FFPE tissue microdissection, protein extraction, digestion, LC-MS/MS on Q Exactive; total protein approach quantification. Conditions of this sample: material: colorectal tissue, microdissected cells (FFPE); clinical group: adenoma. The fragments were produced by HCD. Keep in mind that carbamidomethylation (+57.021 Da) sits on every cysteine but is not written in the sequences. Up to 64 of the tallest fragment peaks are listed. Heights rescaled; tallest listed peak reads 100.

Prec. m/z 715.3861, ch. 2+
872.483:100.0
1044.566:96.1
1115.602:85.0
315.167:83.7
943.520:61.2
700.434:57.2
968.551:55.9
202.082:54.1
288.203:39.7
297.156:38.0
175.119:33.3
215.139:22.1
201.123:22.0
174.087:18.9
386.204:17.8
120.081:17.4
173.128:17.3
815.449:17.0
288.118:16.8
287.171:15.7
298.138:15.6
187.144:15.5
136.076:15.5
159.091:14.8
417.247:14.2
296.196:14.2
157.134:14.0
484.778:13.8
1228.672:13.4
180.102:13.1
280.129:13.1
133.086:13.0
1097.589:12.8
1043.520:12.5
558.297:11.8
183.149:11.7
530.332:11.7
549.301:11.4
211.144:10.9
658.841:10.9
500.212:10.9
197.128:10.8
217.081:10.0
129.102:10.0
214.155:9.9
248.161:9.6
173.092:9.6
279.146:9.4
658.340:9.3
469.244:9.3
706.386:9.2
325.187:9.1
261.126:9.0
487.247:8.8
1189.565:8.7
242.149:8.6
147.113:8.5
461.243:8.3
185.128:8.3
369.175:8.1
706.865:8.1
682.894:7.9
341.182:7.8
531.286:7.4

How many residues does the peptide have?
A total of 14 residues.

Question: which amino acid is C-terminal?
Arginine, R.

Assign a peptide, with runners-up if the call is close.
NSLATAGDGLIELR
Chance of being right: 99%

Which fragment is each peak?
{"872.48": "y8", "1044.57": "y10", "1115.60": "y11", "315.17": "b3", "943.52": "y9", "700.43": "y6", "202.08": "b2", "288.20": "y2", "297.16": "b3-H2O", "175.12": "y1", "201.12": "internal SL", "174.09": "a2", "386.20": "b4", "173.13": "internal SL-CO", "287.17": "a3", "298.14": "b3-NH3", "417.25": "y3", "157.13": "internal LA-CO", "1097.59": "y11-H2O", "530.33": "y4", "549.30": "y11-H2O++", "173.09": "internal AT", "469.24": "b5-H2O", "706.39": "parent-H2O++", "487.25": "b5", "185.13": "internal LA", "369.18": "b4-NH3", "706.87": "parent-NH3++"}